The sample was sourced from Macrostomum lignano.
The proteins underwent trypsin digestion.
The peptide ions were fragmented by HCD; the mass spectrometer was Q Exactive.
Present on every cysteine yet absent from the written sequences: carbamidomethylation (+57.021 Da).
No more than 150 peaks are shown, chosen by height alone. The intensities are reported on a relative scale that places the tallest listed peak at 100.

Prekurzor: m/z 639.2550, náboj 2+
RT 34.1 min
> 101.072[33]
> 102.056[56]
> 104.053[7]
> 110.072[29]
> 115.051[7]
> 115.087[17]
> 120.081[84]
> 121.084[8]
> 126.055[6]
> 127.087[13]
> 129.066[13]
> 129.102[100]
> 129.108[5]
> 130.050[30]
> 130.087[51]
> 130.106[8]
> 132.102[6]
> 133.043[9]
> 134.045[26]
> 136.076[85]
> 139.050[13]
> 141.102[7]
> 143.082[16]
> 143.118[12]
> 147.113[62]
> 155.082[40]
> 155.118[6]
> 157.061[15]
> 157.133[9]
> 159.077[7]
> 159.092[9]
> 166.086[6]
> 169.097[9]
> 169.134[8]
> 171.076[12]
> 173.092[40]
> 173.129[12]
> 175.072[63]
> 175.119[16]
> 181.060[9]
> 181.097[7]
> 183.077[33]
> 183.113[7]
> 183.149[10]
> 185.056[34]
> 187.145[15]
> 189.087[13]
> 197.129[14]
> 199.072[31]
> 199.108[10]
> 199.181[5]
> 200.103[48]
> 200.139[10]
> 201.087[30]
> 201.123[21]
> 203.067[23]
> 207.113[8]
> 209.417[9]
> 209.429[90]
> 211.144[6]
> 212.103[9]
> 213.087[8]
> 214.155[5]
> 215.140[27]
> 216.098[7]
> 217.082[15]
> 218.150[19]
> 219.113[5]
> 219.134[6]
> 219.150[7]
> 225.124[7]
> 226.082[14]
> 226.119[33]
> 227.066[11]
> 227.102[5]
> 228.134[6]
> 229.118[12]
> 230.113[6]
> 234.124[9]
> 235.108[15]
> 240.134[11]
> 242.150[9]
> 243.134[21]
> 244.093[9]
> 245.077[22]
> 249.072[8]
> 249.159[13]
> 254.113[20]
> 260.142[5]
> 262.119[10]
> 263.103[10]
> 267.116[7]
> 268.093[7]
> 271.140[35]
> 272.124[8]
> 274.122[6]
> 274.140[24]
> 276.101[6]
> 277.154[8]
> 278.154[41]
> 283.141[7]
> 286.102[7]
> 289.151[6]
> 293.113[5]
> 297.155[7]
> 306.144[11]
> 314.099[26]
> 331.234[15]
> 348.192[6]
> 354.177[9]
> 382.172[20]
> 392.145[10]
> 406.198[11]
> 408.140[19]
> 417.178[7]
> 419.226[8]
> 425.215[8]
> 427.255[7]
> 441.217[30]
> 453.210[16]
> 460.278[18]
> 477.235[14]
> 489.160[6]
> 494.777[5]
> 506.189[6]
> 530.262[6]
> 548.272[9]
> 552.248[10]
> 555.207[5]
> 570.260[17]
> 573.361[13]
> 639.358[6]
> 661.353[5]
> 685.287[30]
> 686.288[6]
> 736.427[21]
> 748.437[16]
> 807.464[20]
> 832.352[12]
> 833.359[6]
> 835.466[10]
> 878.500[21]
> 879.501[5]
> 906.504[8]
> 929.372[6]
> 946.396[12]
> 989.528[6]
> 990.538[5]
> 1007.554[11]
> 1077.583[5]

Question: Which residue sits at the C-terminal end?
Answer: Lysine, written K.

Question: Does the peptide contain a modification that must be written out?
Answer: Nope.

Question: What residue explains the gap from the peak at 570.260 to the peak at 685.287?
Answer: The two peaks differ by 115.027; this matches aspartate (D), residue mass 115.027.

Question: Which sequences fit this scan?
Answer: DSENFDEYMK (very strong)

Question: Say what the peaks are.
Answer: 129.102: y1-H2O | 136.076: imm Y | 120.081: imm F | 175.072: a2 | 147.113: y1 | 102.056: imm E | 130.087: y1-NH3 | 278.154: y2 | 185.056: b2-H2O | 441.217: y3 | 685.287: y5 | 314.099: b3-H2O | 203.067: b2 | 408.140: internal DEY | 570.260: y4 | 946.396: y7 | 832.352: y6 | 392.145: internal FDE | 552.248: y4-H2O | 121.084: imm F M+1 | 104.053: imm M | 506.189: internal ENFD | 833.359: y6 M+1 | 686.288: y5 M+1 | 929.372: y7-NH3 | 260.142: y2-H2O | 555.207: internal FDEY

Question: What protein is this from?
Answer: FABP domain-containing protein (A0A1I8IW94), residues 203 to 212; number of other genes with the same peptide: 1.

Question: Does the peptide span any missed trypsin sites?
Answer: Missed cleavages: none.